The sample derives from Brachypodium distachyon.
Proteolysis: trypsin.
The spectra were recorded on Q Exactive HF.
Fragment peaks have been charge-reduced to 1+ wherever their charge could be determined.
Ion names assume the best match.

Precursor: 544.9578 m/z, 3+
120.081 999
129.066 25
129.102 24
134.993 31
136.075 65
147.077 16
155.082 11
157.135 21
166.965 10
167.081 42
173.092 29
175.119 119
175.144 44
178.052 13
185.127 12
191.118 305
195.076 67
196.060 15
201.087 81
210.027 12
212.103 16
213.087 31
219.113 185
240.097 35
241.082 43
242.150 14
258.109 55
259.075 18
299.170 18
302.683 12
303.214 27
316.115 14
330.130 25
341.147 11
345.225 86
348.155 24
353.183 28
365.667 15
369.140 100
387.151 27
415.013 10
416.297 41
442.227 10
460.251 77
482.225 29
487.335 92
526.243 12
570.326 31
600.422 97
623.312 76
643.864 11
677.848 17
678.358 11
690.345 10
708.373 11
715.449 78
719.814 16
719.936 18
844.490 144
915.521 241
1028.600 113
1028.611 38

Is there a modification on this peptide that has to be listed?
None.

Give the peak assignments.
175.119 y1 | 303.214 y2 | 416.297 y3 | 487.335 y4 | 600.422 y5 | 715.449 y6 | 844.490 y7 | 915.521 y8 | 1028.611 y9 | 219.113 b2 | 348.155 b3 | 570.326 y10-17^2+ | 191.118 a2 | 157.135 LA-28 internal | 173.092 AE-28 internal | 185.127 LA internal | 201.087 AE internal | 240.097 EQ-18 internal | 242.150 QL internal | 258.109 EQ internal | 316.115 AED internal | 330.130 AEE internal | 369.140 EEQ-18 internal | 387.151 EEQ internal | 442.227 EQLA internal | 120.081 imm(F)

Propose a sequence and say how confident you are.
* FAEEQLAEDLALKR: high, 99%

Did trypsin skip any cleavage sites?
1 skipped, after K13.